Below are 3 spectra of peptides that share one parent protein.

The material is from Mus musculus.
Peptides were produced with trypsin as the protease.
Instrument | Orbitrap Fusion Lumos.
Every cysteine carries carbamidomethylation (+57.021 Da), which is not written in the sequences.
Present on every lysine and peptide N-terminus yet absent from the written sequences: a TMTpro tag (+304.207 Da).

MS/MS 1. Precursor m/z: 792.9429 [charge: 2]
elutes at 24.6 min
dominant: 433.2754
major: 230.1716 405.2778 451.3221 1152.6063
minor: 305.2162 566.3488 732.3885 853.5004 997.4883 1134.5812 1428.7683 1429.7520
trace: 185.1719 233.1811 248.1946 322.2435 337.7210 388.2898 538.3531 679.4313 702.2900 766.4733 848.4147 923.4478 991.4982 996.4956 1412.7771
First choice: QPSDSSIDK
Assignment confidence: confident, 99%
Annotated peaks:
- 305.2162: intact tag
- 405.2778: a1
- 433.2754: b1
- 451.3221: y1
- 566.3488: y2
- 679.4313: y3
- 732.3885: b4
- 766.4733: y4
- 853.5004: y5
- 1152.6063: y8

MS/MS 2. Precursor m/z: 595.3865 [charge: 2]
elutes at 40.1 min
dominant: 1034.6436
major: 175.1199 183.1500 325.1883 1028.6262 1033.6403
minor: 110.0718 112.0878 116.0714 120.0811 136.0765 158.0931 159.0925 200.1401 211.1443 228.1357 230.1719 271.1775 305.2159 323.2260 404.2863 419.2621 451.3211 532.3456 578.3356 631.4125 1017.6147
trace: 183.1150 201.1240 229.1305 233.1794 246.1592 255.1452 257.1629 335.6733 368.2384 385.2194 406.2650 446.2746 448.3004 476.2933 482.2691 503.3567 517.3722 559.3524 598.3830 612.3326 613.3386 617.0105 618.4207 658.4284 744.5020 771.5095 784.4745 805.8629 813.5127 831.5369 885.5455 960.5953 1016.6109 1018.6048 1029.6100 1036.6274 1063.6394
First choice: NIVISLAR
Assignment confidence: confident, 99%
Annotated peaks:
- 112.0878: immonium R-17
- 158.0931: y1-17
- 175.1199: y1
- 229.1305: y2-17
- 246.1592: y2
- 271.1775: y5-18^2+
- 305.2159: intact tag
- 419.2621: b1
- 446.2746: y4
- 532.3456: b2
- 559.3524: y5
- 631.4125: b3
- 658.4284: y6
- 744.5020: b4
- 771.5095: y7
- 813.5127: b5-18
- 831.5369: b5

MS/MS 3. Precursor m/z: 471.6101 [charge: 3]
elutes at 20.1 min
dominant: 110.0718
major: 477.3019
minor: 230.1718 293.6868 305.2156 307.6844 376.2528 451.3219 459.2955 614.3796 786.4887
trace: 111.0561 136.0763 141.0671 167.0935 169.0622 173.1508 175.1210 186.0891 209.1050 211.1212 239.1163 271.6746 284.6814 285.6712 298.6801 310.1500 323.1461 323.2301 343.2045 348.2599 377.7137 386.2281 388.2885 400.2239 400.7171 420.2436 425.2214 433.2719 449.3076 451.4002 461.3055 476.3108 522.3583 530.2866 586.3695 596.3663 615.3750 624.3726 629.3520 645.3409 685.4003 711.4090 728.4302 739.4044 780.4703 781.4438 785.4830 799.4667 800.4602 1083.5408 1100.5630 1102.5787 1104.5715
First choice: ATHANYK
Assignment confidence: confident, 99%
Annotated peaks:
- 110.0718: immonium H
- 136.0763: immonium Y
- 186.0891: int(AN)
- 209.1050: int(HA)
- 211.1212: int(TH-28)
- 239.1163: int(TH)
- 298.6801: b3-18^2+
- 305.2156: intact tag
- 307.6844: b3^2+
- 310.1500: int(THA)
- 323.1461: int(HAN)
- 343.2045: b4^2+
- 348.2599: a1
- 376.2528: b1
- 400.2239: b5^2+
- 449.3076: a2
- 451.3219: y1
- 459.2955: b2-18
- 477.3019: b2
- 586.3695: a3
- 685.4003: b4
- 711.4090: y3-17
- 728.4302: y3
- 799.4667: y4

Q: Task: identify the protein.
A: Huntingtin (Htt, P42859).